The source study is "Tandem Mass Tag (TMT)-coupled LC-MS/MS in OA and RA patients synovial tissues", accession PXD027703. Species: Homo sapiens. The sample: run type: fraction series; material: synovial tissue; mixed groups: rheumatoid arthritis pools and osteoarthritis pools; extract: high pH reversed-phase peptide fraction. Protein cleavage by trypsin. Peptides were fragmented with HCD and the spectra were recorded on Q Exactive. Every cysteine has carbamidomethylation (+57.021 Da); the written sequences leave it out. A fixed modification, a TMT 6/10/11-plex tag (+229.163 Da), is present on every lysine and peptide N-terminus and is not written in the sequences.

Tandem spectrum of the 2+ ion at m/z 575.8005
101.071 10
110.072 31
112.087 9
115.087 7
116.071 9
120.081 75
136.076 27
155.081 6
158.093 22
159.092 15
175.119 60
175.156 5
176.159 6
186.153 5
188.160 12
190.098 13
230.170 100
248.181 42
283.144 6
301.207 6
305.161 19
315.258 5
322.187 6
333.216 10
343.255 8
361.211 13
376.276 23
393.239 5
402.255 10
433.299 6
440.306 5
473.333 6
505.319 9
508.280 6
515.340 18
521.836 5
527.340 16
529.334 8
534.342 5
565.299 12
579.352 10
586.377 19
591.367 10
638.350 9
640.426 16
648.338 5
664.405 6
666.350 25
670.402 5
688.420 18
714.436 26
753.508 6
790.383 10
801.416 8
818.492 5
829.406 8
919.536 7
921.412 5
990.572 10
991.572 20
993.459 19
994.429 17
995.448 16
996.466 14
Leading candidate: MFGTYFR
Estimated probability: 99%
Could also be: none close
Modifications: only the fixed ones; Monoisotopic mass: 1149.5844 Da; Precursor mass error: +1.8 ppm; Observed mass: 1149.586 Da; Residues whose order the peaks leave open: none
Peak identities:
- 112.087: imm. R-17
- 120.081: imm. F
- 136.076: imm. Y
- 158.093: y1-17
- 175.119: y1
- 230.170: tag ion
- 305.161: y2-17
- 322.187: y2
- 333.216: a1
- 361.211: b1
- 508.280: b2
- 565.299: b3
- 638.350: a4
- 648.338: b4-18
- 666.350: b4
- 790.383: y6
- 801.416: a5
- 829.406: b5
Probably co-isolated: TALAQIFR [z=2] - b2 402.255, b3 515.340, b4 586.377, b5 714.436, y7 818.492